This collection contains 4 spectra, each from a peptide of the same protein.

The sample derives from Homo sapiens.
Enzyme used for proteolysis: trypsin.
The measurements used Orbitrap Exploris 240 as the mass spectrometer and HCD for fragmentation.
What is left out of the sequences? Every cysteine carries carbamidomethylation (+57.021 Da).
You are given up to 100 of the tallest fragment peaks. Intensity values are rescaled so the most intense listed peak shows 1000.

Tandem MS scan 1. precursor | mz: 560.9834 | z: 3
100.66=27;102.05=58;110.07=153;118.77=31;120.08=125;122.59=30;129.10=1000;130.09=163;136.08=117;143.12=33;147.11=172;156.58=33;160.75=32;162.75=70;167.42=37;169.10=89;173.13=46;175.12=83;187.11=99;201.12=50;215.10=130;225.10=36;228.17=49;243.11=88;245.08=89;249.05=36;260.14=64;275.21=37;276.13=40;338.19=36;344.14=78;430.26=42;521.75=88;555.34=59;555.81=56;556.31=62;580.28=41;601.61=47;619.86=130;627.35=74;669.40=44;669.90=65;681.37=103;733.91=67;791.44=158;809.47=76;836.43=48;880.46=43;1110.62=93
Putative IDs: {"VDEVKSTIKFQMKK": "high, 99%"}
Peaks accounted for:
102.05,immonium E
120.08,immonium F
129.10,y1-H2O
130.09,y1-NH3
147.11,y1
187.11,a2
215.10,b2
275.21,y2
344.14,b3
430.26,KSTI internal
555.81,y9^2
556.31,y9^2 isotope
619.86,y10^2
669.40,y11^2
669.90,y11^2 isotope
681.37,y5
733.91,y12^2
791.44,y13^2
809.47,y6
1110.62,y9

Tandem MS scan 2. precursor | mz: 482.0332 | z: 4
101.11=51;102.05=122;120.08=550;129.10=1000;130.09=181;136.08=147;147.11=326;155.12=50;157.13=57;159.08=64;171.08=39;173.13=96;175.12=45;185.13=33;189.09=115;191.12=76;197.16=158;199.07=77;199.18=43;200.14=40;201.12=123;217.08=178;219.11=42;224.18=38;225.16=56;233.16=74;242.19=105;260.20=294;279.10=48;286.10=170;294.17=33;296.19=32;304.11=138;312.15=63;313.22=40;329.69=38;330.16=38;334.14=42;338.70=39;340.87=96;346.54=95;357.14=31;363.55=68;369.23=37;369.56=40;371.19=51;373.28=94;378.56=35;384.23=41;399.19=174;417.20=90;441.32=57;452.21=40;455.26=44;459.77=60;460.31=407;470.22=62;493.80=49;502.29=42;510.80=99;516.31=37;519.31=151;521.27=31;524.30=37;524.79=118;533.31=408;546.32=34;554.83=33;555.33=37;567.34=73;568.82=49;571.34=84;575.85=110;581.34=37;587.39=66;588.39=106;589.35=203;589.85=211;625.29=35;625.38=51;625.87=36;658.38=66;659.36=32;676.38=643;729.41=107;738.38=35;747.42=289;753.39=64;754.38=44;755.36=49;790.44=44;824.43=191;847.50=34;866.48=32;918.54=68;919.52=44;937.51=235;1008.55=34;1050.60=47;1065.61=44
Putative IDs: {"KLAKKYDAFLASESLIK": "high, 99%"}
Peaks accounted for:
101.11,a1
102.05,immonium E
120.08,immonium F
129.10,y1-H2O
130.09,y1-NH3
136.08,immonium Y
147.11,y1
157.13,LA-CO internal
159.08,AS internal
173.13,SL-CO internal
185.13,LA internal
189.09,SE-CO internal
191.12,AF-CO internal
199.07,SE-H2O internal
200.14,AK internal
201.12,SL internal
217.08,SE internal
219.11,AF internal
224.18,b2-H2O
225.16,b2-NH3
242.19,b2
260.20,y2
279.10,YD internal
286.10,SES-H2O internal
296.19,b3-NH3
304.11,SES internal
313.22,b3
329.69,y6-H2O^2
334.14,DAF internal
338.70,y6^2
373.28,y3
417.20,SESL internal
441.32,b4
459.77,b8^2
460.31,y4
524.30,b9-H2O^2
524.79,b9-NH3^2
533.31,b9^2
571.34,y5-H2O
581.34,b10-NH3^2
589.35,y5
589.85,b10^2
658.38,y6-H2O
659.36,y6-NH3
676.38,y6
729.41,y7-H2O
747.42,y7
847.50,b7
918.54,b8
1065.61,b9

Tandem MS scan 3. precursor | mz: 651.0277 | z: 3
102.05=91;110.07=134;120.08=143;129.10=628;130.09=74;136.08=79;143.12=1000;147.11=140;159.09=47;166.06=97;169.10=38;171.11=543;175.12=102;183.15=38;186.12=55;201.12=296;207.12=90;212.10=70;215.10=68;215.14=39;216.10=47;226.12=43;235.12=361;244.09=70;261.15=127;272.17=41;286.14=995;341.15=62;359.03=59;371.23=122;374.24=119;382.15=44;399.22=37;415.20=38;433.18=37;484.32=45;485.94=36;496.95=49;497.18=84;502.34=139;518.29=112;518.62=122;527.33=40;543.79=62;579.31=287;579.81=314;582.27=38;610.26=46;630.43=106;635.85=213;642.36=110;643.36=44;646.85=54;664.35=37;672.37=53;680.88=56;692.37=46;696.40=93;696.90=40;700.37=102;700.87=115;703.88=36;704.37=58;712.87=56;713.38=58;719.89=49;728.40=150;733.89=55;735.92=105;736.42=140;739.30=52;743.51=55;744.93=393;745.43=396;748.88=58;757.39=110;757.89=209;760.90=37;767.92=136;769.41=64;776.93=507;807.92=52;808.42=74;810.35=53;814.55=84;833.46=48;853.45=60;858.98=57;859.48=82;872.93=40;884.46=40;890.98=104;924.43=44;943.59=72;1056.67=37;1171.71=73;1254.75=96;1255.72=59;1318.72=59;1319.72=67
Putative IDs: {"AVDIPHM[+15.9949]DIEALKKLNK": "high, 99%"}
Peaks accounted for:
102.05,immonium E
110.07,immonium H
129.10,y1-H2O
130.09,y1-NH3
143.12,a2
147.11,y1
171.11,b2
261.15,y2
286.14,b3
371.23,a4
374.24,y3
382.15,PHM[+15.9949] internal
399.22,b4
484.32,y4-H2O
497.18,PHM[+15.9949]D internal
502.34,y4
610.26,PHM[+15.9949]DI internal
630.43,y5
696.40,y12-CH4SO^2
719.89,y12-NH3^2
728.40,y12^2
739.30,PHM[+15.9949]DIE internal
743.51,y6
744.93,y13-CH4SO^2
745.43,y13-CH4SO^2 isotope
767.92,y13-H2O^2
776.93,y13^2
814.55,y7
833.46,y14^2
858.98,y15-CH4SO^2
859.48,y15-CH4SO^2 isotope
890.98,y15^2
943.59,y8
1056.67,y9
1171.71,y10
1318.72,y11
1319.72,y11 isotope

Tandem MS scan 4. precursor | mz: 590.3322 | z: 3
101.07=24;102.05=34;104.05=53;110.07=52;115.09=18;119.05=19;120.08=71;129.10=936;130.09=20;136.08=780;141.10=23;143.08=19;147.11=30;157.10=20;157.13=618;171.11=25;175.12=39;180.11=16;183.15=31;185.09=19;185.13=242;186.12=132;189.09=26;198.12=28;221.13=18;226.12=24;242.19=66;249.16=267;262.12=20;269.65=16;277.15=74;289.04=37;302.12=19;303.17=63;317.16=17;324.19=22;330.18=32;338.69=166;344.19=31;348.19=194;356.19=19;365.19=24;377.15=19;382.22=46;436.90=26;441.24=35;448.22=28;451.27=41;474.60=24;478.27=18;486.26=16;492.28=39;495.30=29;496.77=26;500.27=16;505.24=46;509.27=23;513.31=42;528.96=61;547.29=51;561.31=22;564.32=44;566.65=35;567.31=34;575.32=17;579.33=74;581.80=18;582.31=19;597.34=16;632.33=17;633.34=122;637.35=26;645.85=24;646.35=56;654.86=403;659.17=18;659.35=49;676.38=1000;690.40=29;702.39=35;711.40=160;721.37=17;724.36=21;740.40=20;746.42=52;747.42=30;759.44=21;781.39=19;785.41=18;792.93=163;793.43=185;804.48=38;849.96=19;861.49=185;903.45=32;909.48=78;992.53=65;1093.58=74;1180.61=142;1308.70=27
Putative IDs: {"ALYIKSTMGKPQRLY": "high, 99%"}
Peaks accounted for:
101.07,immonium Q
104.05,immonium M
136.08,immonium Y
157.13,a2
185.13,b2
186.12,GK internal
189.09,ST internal
198.12,PQ-CO internal
226.12,PQ internal
242.19,IK internal
277.15,y2-H2O
317.16,MGK internal
338.69,y5^2
348.19,b3
377.15,STMG internal
382.22,PQR internal
448.22,KSTM internal
451.27,y3
474.60,y12^3
495.30,PQRL internal
496.77,y8^2
528.96,y13^3
547.29,y9^2
566.65,y14^3
579.33,y4
581.80,y10-H2O^2
645.85,y11-H2O^2
654.86,y11^2
659.35,y5-NH3
676.38,y5
702.39,y12-H2O^2
711.40,y12^2
759.44,b7-H2O
792.93,y13^2
793.43,y13^2 isotope
804.48,y6
861.49,y7
992.53,y8
1093.58,y9
1180.61,y10
1308.70,y11

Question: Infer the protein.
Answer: Large ribosomal subunit protein uL1 (RPL10A, P62906).

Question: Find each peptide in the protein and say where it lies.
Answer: AVDIPHMDIEALKKLNK (79-95), KLAKKYDAFLASESLIK (102-118), VDEVKSTIKFQMKK (148-161), ALYIKSTMGKPQRLY (203-217).

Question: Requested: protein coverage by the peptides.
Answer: The protein has 217 residues and they cover 63 of them (29%).